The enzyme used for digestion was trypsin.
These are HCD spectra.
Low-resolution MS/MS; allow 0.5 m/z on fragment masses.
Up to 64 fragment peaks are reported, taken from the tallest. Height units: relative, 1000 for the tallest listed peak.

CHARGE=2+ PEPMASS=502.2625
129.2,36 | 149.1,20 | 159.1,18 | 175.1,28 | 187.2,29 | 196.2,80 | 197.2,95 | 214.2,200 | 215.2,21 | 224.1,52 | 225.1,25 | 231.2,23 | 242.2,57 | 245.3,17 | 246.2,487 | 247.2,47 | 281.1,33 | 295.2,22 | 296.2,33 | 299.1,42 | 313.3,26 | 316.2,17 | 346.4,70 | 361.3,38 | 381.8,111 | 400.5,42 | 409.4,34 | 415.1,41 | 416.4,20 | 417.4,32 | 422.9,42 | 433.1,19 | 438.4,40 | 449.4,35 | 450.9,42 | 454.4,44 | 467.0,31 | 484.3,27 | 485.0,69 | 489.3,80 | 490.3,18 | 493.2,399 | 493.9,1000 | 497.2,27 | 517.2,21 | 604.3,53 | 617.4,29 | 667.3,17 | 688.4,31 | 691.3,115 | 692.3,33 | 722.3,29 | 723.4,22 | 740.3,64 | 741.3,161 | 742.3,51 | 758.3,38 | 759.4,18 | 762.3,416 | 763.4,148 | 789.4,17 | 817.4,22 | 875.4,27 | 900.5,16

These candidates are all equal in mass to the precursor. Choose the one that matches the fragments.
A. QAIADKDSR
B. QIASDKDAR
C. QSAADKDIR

Choose B, QIASDKDAR. Match counts for b and y ions: 8 for A, 17 for B and 4 for C.

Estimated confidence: high
Labelled peaks: {"y1": 175.1, "a2": 214.2, "b2-H2O": 224.1, "b2": 242.2, "y2": 246.2, "b3-H2O": 295.2, "b3-NH3": 296.2, "b3": 313.3, "y3": 361.3, "y7++": 381.8, "y4": 489.3, "y4 isotope": 490.3, "precursor-H2O++": 493.2, "b5-H2O": 497.2, "y5": 604.3, "y6": 691.3, "y6 isotope": 692.3, "b7-H2O": 740.3, "b7-NH3": 741.3, "b7-NH3 isotope": 742.3, "b7": 758.3, "b7 isotope": 759.4, "y7": 762.3, "y7 isotope": 763.4, "y8": 875.4}